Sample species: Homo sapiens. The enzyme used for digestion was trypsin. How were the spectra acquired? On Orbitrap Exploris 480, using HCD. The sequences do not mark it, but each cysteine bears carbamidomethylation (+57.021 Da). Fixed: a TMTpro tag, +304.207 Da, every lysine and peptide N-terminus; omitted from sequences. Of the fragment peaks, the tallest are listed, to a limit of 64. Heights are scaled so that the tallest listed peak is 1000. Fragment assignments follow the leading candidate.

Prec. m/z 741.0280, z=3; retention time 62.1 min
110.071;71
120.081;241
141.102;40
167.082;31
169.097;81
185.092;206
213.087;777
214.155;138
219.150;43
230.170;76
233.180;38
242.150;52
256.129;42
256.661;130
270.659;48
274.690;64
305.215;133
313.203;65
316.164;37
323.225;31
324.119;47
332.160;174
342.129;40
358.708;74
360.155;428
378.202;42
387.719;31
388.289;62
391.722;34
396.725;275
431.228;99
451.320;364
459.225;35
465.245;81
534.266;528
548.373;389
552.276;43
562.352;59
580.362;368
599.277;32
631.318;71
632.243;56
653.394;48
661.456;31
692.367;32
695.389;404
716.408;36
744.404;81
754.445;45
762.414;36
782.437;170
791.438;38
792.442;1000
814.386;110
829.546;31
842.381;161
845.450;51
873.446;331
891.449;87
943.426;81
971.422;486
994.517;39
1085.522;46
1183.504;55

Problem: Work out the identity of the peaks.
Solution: 120.081 -> immonium F, 185.092 -> int PD-CO, 213.087 -> int PD, 305.215 -> cleaved tag, 324.119 -> int EPD-H2O, 342.129 -> int EPD, 360.155 -> int PDF, 387.719 -> y4-H2O²⁺, 396.725 -> y4²⁺, 451.320 -> y1, 459.225 -> int PDFV, 465.245 -> b1, 534.266 -> b2-H3PO4, 562.352 -> y2-H2O, 580.362 -> y2, 631.318 -> b3-H3PO4, 632.243 -> b2, 695.389 -> y3, 744.404 -> b4-H3PO4, 792.442 -> y4, 814.386 -> a4, 842.381 -> b4, 873.446 -> b5-H3PO4, 943.426 -> a5, 971.422 -> b5, 1085.522 -> b7-H3PO4, 1183.504 -> b7

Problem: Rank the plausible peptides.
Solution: CS[Phospho]PLEPDFVPDEK
Posterior probability: 99%
Runners-up: none

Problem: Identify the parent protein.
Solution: Protein PRRC2B (PRRC2B, Q5JSZ5), residues 852 to 864.

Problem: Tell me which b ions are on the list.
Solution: b1, b2, b4, b5 and b7.

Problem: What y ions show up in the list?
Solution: y1, y2, y3 and y4.